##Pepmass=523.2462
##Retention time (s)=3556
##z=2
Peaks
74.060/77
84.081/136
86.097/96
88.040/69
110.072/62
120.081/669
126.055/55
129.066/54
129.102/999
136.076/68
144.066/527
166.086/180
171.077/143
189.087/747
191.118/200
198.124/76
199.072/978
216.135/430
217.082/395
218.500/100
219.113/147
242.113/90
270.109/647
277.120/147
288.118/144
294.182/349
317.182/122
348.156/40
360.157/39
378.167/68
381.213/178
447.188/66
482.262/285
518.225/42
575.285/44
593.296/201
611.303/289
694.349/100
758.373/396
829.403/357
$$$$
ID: DTAFETSKF
Chance of being right: 0.99
Runners-up: none
Formula: C47H68N10O17
Monoisotopic mass: 1044.4764 Da
Mass error: +1.4 ppm
Intensity explained: 75%
Cleavages seen: 7 of 8
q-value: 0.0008
Protein match: Interferon-induced, double-stranded RNA-activated protein kinase (EIF2AK2, P19525)
Observed mass: 1044.478 Da
Fragment ions: 166.09 y1; 294.18 y2; 381.21 y3; 482.26 y4; 611.30 y5; 758.37 y6; 829.40 y7; 217.08 b2; 288.12 b3; 593.30 y5-H2O; 199.07 b2-H2O; 270.11 b3-H2O; 88.04 a1; 189.09 a2; 191.12 internal-AF-CO; 198.12 internal-SK-H2O; 216.14 internal-SK; 219.11 internal-AF; 277.12 internal-FE; 317.18 internal-TSK; 348.16 internal-AFE; 360.16 internal-FET-H2O; 378.17 internal-FET; 74.06 T immonium; 84.08 K-NH3 immonium; 120.08 F immonium

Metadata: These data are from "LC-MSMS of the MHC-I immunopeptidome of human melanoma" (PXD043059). The sample analysed here came from Homo sapiens. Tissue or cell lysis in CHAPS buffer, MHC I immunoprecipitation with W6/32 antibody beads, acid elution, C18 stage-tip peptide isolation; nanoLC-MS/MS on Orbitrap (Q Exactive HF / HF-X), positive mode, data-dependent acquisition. Experimental condition: extract: MHC class I immunoprecipitated peptides. No protease digestion was performed before the peptides were measured.